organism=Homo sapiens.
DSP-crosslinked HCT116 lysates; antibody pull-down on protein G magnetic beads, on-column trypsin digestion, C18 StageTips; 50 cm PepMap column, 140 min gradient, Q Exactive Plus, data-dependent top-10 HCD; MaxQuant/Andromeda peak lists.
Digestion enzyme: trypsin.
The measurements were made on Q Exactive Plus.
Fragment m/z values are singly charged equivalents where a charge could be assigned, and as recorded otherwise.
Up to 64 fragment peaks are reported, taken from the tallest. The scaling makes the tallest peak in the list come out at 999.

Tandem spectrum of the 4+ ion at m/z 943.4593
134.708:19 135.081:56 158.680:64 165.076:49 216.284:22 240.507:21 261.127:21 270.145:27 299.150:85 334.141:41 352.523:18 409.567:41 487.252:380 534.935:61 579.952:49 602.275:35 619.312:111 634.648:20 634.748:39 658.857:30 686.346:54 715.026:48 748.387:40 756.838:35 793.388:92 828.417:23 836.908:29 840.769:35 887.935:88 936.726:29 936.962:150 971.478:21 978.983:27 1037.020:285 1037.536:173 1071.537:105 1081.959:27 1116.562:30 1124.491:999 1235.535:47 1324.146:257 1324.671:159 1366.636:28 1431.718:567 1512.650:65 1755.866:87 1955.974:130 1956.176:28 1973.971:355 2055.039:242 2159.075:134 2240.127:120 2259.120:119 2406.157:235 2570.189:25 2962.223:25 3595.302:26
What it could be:
1) RYC[Carbamidomethyl]VRPNSGIIDPGSTVTVSVM[Oxidation]LQPFDYDPNEK, 90%
Formula: C164H256N44O54S2 | Theoretical neutral mass: 3769.8080 Da | Precursor mass error: +0.0 ppm | Bond coverage: 12 of 32 | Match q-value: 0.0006 | Taxon: Homo sapiens | Residues the ladder does not order: R1-I11, P13-G14, T16-V17, S20-V21, L23-Q24, P25-Y28, P30-K33
Annotation: 1124.491 y9, 1431.718 b12, 487.252 y4, 1973.971 b18, 1037.020 b19^2+, 1324.146 b24^2+, 2055.039 b19-H2O, 2406.157 b22, 936.962 b17^2+, 1955.974 b18-H2O, 2259.120 b21, 1071.537 b20-H2O^2+, 793.388 b14^2+, 1755.866 b16-H2O, 1512.650 y12, 1235.535 y10-NH3, 334.141 internal SVM[Oxidation], 756.838 y12^2+, 602.275 y5, 658.857 b11^2+, 836.908 b15^2+, 978.983 b18-NH3^2+, 828.417 b15-NH3^2+, 261.127 internal M[Oxidation]L